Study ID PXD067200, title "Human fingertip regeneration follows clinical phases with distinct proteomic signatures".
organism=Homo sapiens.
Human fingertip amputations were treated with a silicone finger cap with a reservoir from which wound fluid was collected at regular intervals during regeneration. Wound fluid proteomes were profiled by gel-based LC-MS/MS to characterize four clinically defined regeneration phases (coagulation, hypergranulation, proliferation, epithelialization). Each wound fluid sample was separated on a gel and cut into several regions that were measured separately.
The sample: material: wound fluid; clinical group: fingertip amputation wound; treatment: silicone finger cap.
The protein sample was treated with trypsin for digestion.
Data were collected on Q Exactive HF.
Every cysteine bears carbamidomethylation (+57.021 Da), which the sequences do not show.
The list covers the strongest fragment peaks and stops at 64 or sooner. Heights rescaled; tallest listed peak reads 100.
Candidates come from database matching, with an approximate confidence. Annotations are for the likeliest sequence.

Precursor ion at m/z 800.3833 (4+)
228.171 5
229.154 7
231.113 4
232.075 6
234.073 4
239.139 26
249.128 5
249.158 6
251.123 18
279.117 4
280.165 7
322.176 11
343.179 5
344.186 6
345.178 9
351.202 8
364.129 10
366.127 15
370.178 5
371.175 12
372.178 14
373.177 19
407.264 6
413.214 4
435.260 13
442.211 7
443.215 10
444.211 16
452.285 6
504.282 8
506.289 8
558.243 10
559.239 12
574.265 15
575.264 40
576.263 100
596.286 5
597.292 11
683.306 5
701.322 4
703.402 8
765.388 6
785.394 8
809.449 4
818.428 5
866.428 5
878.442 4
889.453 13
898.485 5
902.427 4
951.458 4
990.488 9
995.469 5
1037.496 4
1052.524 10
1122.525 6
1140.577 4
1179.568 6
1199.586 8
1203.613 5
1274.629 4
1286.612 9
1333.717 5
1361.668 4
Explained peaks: 229.154 = a2 | 231.113 = y4-NH3²⁺ | 239.139 = b2-H2O | 370.178 = b3-H2O | 574.265 = b5-H2O | 703.402 = y6 | 818.428 = y7 | 889.453 = y8 | 1052.524 = y9 | 1122.525 = y19²⁺ | 1199.586 = y10 | 1286.612 = y11
Top hit: (ac)-TLMFGSYLDDEKNWGLSFYADKPETTK - 40%